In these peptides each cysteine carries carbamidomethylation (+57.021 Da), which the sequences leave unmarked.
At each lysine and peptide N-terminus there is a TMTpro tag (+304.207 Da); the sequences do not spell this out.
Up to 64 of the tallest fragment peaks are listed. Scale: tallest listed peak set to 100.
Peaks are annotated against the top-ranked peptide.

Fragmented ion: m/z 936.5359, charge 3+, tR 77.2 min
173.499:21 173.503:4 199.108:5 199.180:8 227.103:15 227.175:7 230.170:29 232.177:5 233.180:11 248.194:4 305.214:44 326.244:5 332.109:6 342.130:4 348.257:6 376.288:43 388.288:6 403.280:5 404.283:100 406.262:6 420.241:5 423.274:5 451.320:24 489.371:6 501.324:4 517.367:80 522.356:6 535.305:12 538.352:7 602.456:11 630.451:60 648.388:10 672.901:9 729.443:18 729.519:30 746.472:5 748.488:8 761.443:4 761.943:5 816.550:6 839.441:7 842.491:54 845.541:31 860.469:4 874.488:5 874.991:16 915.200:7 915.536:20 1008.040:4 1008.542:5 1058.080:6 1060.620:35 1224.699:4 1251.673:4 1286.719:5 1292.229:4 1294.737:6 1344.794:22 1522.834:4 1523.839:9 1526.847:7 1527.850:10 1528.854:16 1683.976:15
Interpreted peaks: int. PE-CO = 199.11, int. LI-CO = 199.18, int. PE = 227.10, int. LI = 227.18, tag ion = 305.21, int. LIV = 326.24, int. SED = 332.11, int. EDP = 342.13, a1+ = 376.29, b1+ = 404.28, y5++ = 423.27, y1+ = 451.32, a2+ = 489.37, y6++ = 501.32, b2+ = 517.37, y2+ = 538.35, a3+ = 602.46, b3+ = 630.45, y10-CH4SO++ = 729.44, b4+ = 729.52, y4+ = 748.49, y10++ = 761.44, y10++ M+1 = 761.94, b5+ = 816.55, y12-CH4SO++ = 842.49, y5+ = 845.54, y12++ = 874.49, parent-CH4SO+++ = 915.20, parent-CH4SO+++ M+1 = 915.54, b7+ = 1060.62, b9+ = 1286.72, y9-CH4SO+ = 1344.79, y12-CH4SO+ = 1683.98
Leading candidate: VLIVSEDPELPYM[+15.9949]RPPLSK
Probability correct: 99%
PTMs: oxidation on M13 | Chemical formula: C116[13C]14H213N25[15N]4O36S | Intensity explained: 73% | Bonds covered: 12 of 18 | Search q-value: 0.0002 | Protein: Apoptosis-inducing factor 1, mitochondrial (Aifm1, Q9JM53) | Organism: Rattus norvegicus

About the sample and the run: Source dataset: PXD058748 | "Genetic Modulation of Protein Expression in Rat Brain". The sample was obtained from Rattus norvegicus. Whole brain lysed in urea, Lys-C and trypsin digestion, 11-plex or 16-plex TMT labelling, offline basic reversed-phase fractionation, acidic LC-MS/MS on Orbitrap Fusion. Proteolysis was carried out with trypsin. For these measurements the instrument was Orbitrap Fusion and fragmentation was done by HCD.